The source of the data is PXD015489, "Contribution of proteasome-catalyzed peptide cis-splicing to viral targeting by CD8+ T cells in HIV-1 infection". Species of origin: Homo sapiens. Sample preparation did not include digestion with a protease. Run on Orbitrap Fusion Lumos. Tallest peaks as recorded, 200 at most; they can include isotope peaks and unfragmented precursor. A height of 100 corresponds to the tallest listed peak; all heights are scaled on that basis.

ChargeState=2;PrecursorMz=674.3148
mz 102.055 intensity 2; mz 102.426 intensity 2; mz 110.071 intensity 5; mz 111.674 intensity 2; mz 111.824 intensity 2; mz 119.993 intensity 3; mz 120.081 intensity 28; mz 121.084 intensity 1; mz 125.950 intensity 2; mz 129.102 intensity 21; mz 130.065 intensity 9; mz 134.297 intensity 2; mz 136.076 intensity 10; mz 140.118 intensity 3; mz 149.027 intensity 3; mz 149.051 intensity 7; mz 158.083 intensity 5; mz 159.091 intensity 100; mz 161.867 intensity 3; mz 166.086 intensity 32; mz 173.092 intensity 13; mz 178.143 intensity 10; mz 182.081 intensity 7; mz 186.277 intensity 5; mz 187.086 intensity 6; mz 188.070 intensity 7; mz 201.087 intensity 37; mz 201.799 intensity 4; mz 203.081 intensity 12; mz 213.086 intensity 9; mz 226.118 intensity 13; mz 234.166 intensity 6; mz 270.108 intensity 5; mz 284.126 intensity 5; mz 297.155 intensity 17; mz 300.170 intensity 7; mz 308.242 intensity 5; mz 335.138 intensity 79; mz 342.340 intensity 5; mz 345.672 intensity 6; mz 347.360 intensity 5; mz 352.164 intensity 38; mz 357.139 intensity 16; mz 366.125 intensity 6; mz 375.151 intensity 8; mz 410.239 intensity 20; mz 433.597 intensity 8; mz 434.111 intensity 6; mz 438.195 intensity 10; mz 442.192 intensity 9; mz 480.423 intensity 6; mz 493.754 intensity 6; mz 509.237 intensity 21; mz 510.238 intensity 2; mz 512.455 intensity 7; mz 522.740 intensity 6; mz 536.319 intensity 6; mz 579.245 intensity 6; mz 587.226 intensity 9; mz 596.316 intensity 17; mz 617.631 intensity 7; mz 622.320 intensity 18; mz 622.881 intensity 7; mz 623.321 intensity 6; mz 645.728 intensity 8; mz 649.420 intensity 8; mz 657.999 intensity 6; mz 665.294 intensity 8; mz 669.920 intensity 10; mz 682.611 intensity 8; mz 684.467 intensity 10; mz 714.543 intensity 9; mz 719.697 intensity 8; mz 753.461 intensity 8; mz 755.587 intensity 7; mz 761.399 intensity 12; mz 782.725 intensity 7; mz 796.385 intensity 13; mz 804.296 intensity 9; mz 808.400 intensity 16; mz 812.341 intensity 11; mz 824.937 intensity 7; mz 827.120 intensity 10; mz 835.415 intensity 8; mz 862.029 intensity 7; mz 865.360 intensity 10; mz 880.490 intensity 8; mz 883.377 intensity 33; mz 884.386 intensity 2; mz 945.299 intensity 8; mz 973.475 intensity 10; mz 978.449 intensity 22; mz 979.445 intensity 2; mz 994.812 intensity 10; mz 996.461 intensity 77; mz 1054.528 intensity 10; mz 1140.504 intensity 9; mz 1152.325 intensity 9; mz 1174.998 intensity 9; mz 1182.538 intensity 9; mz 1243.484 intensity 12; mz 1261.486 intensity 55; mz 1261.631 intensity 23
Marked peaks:
- y1+ +F, 166.09
- y2+ +W, 352.16
- y6+, 761.40
- y8+ +PD, 973.48
- b2+ +AE, 201.09
- b4+ +SS, 375.15
- b6+ +PD, 587.23
- b8+ +PQ, 812.34
- b9+ +A, 883.38
- b10+ +L, 996.46
- b11+ +W, 1182.54
- b3-H2O+, 270.11
- b4-H2O+, 357.14
- b9-H2O+, 865.36
- b10-H2O+, 978.45
- a2+, 173.09
- internal-PQA, 297.16
- internal-PQAL, 410.24
- internal-PDPQ, 438.20
- internal-PDPQA, 509.24
- internal-PQALW, 596.32
- internal-PDPQAL, 622.32
- immonium E, 102.06
- immonium F, 120.08
- immonium W, 159.09
- immonium F isotope, 121.08
- internal-PDPQA isotope, 510.24
- internal-PDPQAL isotope, 623.32
- b9+ isotope, 884.39
- b10-H2O+ isotope, 979.45
ID: AESSPDPQALWF
Probability: 99%
Mods: none | Theoretical neutral mass: 1346.6143 Da | Precursor mass error: +0.6 ppm | Explained intensity: 47% | Observed mass: 1346.615 Da | Order not fixed by the main ion series: A1-E2, P5-D6, P7-Q8